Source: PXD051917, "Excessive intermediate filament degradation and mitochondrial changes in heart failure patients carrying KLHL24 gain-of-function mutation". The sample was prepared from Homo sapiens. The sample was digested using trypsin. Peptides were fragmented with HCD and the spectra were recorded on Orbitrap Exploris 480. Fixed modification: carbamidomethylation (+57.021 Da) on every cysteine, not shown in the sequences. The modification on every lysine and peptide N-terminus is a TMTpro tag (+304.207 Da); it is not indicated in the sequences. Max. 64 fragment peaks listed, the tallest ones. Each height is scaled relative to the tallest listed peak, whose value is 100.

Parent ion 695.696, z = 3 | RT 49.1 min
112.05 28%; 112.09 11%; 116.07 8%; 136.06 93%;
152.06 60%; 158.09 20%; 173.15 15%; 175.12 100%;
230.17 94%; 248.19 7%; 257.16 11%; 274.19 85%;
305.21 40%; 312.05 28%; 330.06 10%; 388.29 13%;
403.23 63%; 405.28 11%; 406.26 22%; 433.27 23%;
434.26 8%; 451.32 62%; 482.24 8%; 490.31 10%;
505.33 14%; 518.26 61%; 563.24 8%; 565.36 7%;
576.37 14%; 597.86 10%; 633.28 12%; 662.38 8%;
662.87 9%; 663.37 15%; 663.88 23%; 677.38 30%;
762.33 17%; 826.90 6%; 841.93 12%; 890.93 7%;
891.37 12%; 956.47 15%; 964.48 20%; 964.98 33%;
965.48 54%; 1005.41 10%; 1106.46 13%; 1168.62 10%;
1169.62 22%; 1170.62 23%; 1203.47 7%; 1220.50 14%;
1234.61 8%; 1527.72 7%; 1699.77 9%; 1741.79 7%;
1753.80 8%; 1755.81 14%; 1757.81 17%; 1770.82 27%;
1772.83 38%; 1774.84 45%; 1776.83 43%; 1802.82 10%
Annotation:
175.12 → y1
274.19 → y2
403.23 → y3
518.26 → y4
633.28 → y5
762.33 → y6
891.37 → y7
1005.41 → y8
1106.46 → y9
1220.50 → y10
826.90 → y11++
433.27 → b1
490.31 → b3++
597.86 → b5++
662.38 → b6++
841.93 → b9++
158.09 → y1-NH3
257.16 → y2-NH3
1203.47 → y10-NH3
405.28 → a1
112.09 → immonium R-NH3
305.21 → cleaved tag
Suggested sequence: QKNTNEEDDEVR, secure, 99%
PTMs: only the fixed ones
Monoisotopic mass: 2084.0631 Da
Bond coverage: 11 of 11
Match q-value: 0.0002
Organism: Homo sapiens
Measured neutral mass: 2084.066 Da
Order not fixed by the main ion series: none